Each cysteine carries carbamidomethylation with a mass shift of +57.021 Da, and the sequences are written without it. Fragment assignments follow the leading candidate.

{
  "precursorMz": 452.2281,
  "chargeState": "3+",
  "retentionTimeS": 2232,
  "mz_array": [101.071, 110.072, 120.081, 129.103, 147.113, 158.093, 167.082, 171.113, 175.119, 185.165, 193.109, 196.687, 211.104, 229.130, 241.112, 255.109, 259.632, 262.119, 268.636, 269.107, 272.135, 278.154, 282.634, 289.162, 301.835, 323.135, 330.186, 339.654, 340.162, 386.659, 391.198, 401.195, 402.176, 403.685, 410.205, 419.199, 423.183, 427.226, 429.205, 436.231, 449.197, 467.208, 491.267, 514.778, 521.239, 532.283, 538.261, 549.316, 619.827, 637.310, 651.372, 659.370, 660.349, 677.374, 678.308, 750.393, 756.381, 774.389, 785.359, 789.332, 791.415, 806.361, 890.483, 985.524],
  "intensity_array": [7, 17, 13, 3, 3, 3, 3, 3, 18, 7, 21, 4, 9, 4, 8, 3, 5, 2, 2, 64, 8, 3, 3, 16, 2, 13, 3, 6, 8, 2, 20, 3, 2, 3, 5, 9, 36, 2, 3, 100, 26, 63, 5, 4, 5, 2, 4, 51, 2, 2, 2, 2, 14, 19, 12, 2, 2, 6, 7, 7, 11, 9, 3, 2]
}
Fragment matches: [(101.07, "imm. Q"), (110.07, "imm. H"), (120.08, "imm. F"), (158.09, "y1-NH3+"), (175.12, "y1+"), (241.11, "a2+"), (262.12, "int. FN"), (269.11, "b2+"), (272.14, "y2-NH3+"), (282.63, "b5++"), (289.16, "y2+"), (339.65, "b6++"), (340.16, "int. PNQ"), (403.69, "b7++"), (410.21, "int. PTPN"), (419.20, "y3-NH3+"), (436.23, "y3+"), (449.20, "b4-H2O+"), (467.21, "b4+"), (532.28, "y4-NH3+"), (538.26, "int. PTPNQ"), (549.32, "y4+"), (660.35, "y5-NH3+"), (677.37, "y5+"), (678.31, "b6+"), (774.39, "y6-NH3+"), (789.33, "b7-NH3+"), (791.42, "y6+"), (806.36, "b7+")]
Call: HMPTPNQLFNR
Match confidence: high
Modifications: none
Molecular formula: C59H91N19O16S
Calculated mass: 1353.6612 Da
Error: +0.9 ppm
Order taken from the database: H1-M2, P3-T4

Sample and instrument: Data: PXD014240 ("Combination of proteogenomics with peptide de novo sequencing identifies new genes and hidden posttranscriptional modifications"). The origin of the sample is Sordaria macrospora. Recorded for this sample: strain: R19027 (wild type); genotype: wild type; genome: PRJNA391581; material: mycelium; time: 7 days; medium: BMM liquid medium; method: trypsin digestion, pH 8. Digestion: trypsin.